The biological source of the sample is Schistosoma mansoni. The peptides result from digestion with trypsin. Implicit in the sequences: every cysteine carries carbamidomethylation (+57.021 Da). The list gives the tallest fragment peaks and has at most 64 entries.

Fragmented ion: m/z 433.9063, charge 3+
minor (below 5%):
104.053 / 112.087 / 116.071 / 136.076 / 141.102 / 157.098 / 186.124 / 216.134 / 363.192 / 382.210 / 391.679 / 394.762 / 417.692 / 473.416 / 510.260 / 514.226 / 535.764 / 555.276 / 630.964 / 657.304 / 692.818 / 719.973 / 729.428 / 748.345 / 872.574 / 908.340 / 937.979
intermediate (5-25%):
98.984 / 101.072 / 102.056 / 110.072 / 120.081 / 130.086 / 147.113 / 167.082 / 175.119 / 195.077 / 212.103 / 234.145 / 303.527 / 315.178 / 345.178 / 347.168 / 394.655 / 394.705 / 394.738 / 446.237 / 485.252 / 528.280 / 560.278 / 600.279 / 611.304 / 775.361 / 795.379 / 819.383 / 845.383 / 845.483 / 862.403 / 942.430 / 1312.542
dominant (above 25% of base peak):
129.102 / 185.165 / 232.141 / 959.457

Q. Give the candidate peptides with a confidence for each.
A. VIKPSSQNVDGR 0.99

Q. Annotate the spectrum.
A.
101.072	Q immonium
112.087	R-NH3 immonium
175.119	y1
185.165	a2
232.141	y2
347.168	y3
446.237	y4
514.226	PSSQN internal
535.764	y10-NH3^2+
560.278	y5
845.383	y8-NH3
862.403	y8
942.430	y9-NH3
959.457	y9

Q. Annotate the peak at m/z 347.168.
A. What appears at m/z 347.168 is y3, namely the last 3 residues (DGR), charge 1+.